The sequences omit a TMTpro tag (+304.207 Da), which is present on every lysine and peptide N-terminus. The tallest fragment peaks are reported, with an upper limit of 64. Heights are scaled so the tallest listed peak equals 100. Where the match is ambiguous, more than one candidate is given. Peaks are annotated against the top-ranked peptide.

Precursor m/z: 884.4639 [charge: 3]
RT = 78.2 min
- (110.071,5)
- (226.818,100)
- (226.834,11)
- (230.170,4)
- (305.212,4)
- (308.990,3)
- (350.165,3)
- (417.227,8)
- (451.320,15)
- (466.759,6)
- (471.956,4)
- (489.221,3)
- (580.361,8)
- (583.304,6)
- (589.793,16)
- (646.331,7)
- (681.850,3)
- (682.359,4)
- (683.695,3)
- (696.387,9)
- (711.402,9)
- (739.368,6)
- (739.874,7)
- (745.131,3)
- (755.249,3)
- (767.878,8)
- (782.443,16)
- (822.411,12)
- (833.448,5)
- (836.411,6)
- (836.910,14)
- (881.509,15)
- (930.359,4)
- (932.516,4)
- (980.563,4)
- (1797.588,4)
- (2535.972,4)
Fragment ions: y1 = 451.320, y2 = 580.361, y3 = 711.402, y4 = 782.443, y5 = 881.509, b2 = 583.304, b3 = 696.387, b4 = 833.448, b4++ = 417.227, b5 = 932.516, b5++ = 466.759, b7++ = 589.793, b8++ = 646.331, b9++ = 681.850, b10++ = 739.368, b11++ = 767.878, b12++ = 836.411, H immonium = 110.071, intact tag = 305.212, b10++ iso1 = 739.874
Call: DYIHVMDLADGHVVAMEK, 99%
Theoretical neutral mass: 2650.3744 Da; Precursor error: -1.7 ppm; Backbone bonds with an ion: 15 of 17; Order not fixed by the main ion series: D1-Y2, M6-D7

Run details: Protein cleavage by trypsin. For these measurements the instrument was Orbitrap Fusion Lumos.